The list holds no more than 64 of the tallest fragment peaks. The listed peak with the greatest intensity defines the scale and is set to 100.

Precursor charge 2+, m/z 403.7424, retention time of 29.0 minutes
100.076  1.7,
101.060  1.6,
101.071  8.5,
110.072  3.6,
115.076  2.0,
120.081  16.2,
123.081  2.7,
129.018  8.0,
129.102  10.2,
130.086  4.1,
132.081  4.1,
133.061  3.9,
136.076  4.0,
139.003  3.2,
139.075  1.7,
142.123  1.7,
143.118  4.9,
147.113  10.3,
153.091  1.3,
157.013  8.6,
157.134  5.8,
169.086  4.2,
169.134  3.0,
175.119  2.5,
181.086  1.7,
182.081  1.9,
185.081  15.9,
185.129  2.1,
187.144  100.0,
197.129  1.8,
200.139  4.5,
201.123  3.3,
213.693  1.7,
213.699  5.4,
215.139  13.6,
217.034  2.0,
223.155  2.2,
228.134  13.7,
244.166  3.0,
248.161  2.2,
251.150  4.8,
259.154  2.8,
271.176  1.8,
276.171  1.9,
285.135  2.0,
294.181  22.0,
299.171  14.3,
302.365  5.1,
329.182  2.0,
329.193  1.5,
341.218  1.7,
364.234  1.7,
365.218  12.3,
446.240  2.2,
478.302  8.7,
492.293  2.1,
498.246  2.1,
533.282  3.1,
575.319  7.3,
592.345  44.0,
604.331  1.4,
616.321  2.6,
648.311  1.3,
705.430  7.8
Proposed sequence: TLNLAFK
Posterior probability: 99%
Molecular formula: C38H63N9O10
Calculated monoisotopic mass: 805.4698 Da
Precursor error: +0.6 ppm
Observed mass: 805.470 Da
Cleavage: one end was not made by the enzyme
What each peak is: {"147.113": "y1", "294.181": "y2", "365.218": "y3", "478.302": "y4", "592.345": "y5", "705.430": "y6", "215.139": "b2", "329.182": "b3", "129.102": "y1-H2O", "130.086": "y1-NH3", "276.171": "y2-H2O", "575.319": "y5-NH3", "197.129": "b2-H2O", "187.144": "a2", "157.134": "int. LA-CO", "185.129": "int. LA", "200.139": "int. LN-CO", "228.134": "int. LN", "299.171": "int. NLA", "341.218": "int. LNL", "446.240": "int. NLAF", "120.081": "imm(F)"}

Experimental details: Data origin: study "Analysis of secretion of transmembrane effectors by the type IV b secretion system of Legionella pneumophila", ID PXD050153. The origin of the sample is Legionella pneumophila. Proteolysis was carried out with trypsin. Precursors were fragmented using HCD; instrument: Q Exactive.